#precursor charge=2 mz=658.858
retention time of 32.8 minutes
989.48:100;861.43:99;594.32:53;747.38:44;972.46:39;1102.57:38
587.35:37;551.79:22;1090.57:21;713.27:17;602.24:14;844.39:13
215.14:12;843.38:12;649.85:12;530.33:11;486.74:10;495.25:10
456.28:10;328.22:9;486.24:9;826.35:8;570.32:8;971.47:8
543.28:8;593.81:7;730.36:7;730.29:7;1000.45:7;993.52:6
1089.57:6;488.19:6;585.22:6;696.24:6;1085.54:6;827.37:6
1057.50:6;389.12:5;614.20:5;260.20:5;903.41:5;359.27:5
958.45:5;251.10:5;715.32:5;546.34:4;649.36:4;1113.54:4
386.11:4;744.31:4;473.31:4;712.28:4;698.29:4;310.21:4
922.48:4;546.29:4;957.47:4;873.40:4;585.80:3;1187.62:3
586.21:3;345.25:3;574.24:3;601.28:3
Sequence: TLIQNC[+57.0215]GGNVIK
Estimated probability: 99%
Modified residues: carbamidomethylation on C6 | Monoisotopic mass: 1315.6918 Da | Explained intensity: 66% | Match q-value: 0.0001 | Residues whose order the peaks leave open: T1-L2, I11-K12
Peaks accounted for:
989.48:100 y9;861.43:99 y8;594.32:53 unassigned;747.38:44 y7;972.46:39 y9-NH3;1102.57:38 y10
587.35:37 y6;551.79:22 y10(2+);1090.57:21 unassigned;713.27:17 unassigned;602.24:14 unassigned;844.39:13 b8
215.14:12 b2;843.38:12 unassigned;649.85:12 parent-H2O(2+);530.33:11 y5;486.74:10 y9-NH3(2+);495.25:10 y9(2+)
456.28:10 b4;328.22:9 b3;486.24:9 unassigned;826.35:8 unassigned;570.32:8 b5;971.47:8 unassigned
543.28:8 y10-NH3(2+);593.81:7 unassigned;730.36:7 b6;730.29:7 unassigned;1000.45:7 unassigned;993.52:6 unassigned
1089.57:6 unassigned;488.19:6 unassigned;585.22:6 unassigned;696.24:6 unassigned;1085.54:6 y10-NH3;827.37:6 b8-NH3
1057.50:6 b10;389.12:5 internal NC[+57.0215]GG;614.20:5 unassigned;260.20:5 y2;903.41:5 unassigned;359.27:5 y3
958.45:5 b9;251.10:5 unassigned;715.32:5 unassigned;546.34:4 unassigned;649.36:4 unassigned;1113.54:4 unassigned
386.11:4 unassigned;744.31:4 unassigned;473.31:4 y4;712.28:4 unassigned;698.29:4 unassigned;310.21:4 b3-H2O
922.48:4 unassigned;546.29:4 unassigned;957.47:4 unassigned;873.40:4 unassigned;585.80:3 unassigned;1187.62:3 unassigned
586.21:3 unassigned;345.25:3 unassigned;574.24:3 unassigned;601.28:3 unassigned

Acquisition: This one is from Adineta vaga. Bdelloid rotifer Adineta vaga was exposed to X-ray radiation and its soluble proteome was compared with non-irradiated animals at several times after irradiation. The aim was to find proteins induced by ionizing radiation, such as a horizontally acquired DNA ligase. The sample: material: whole animal soluble protein extract. The proteins were cleaved with trypsin. MS used: timsTOF Pro.